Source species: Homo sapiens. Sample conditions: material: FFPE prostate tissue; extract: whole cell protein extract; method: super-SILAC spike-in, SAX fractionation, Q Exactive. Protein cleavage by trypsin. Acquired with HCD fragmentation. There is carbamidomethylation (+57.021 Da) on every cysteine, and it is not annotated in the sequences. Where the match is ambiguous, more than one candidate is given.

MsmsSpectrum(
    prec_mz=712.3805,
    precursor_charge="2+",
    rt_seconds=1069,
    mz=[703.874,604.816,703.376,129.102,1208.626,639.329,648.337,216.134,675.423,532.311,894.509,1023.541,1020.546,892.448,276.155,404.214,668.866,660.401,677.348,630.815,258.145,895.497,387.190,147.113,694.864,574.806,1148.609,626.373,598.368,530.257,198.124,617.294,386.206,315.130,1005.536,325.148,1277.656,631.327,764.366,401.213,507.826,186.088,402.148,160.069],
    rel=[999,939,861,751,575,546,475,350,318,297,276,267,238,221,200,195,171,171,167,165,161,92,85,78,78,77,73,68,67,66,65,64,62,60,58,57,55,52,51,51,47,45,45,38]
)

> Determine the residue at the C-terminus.
K (lysine).

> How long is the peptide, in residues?
Number of residues: 12.

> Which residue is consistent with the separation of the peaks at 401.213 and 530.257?
They sit 129.044 apart, and that matches glutamate (E) (residue mass 129.043).

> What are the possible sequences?
SKGQESFKKQEK, probability 99%

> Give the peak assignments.
129.102 y1-18; 147.113 y1; 186.088 int. GQ; 198.124 b2-18; 216.134 b2; 258.145 y2-18; 276.155 y2; 315.130 int. GQE; 386.206 y3-18; 387.190 y3-17; 401.213 b4; 404.214 y3; 530.257 b5; 532.311 y4; 574.806 b10^2+; 604.816 y10^2+; 617.294 b6; 630.815 b11-17^2+; 639.329 b11^2+; 660.401 y5; 668.866 y11^2+; 703.376 parent-18^2+; 703.874 parent-17^2+; 764.366 b7; 892.448 b8; 894.509 y7; 1005.536 y8-18; 1020.546 b9; 1023.541 y8; 1148.609 b10; 1208.626 y10; 1277.656 b11

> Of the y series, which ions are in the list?
y1, y2, y3, y4, y5, y7, y8, y10 and y11.

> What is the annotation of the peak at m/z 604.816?
Peak m/z 604.816 -> y10^2+: the last 10 residues (GQESFKKQEK), charge 2+.

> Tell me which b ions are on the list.
b2, b4, b5, b6, b7, b8, b9, b10 and b11.